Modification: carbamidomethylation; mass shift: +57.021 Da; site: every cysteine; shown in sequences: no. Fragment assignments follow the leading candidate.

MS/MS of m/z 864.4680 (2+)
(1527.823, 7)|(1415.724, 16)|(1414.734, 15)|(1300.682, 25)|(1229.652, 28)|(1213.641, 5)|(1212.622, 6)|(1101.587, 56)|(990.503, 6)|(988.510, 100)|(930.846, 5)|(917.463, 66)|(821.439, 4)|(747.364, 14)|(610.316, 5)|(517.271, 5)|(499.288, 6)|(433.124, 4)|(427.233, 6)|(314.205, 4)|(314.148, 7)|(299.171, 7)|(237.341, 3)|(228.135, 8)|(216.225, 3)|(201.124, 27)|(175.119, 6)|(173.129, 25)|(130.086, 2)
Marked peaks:
173.129,a2
175.119,y1
201.124,b2
228.135,int(LN)
299.171,int(LNA)
314.148,int(NAQ)
314.205,b3
427.233,int(LNAQ)
499.288,b5
517.271,y4
610.316,b6-NH3
747.364,y6
917.463,y8
988.510,y9
1101.587,y10
1212.622,y11-NH3
1229.652,y11
1300.682,y12
1414.734,y13
1527.823,y14
Possible peptides:
1) TVLNAQIAGLTEEVNR - 99%
PTMs: none | Formula: C73H126N22O26 | Calculated monoisotopic mass: 1726.9214 Da | Precursor error: +0.0 ppm | Share of listed intensity explained: 90% | Bonds covered: 10 of 15 | Precursor neutral mass: 1726.921 Da

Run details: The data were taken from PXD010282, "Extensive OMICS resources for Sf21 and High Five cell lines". The study's record names Spodoptera frugiperda and Trichoplusia ni. Conditions of this sample: strain: High Five; material: cells; extract: tryptic peptides, high pH reversed-phase prefractionated; method: MaxQuant Andromeda peak list, HCD FTMS. Digested with trypsin. These are deconvoluted peaks, so an ion of higher charge, the precursor included, can appear at its 1+ m/z.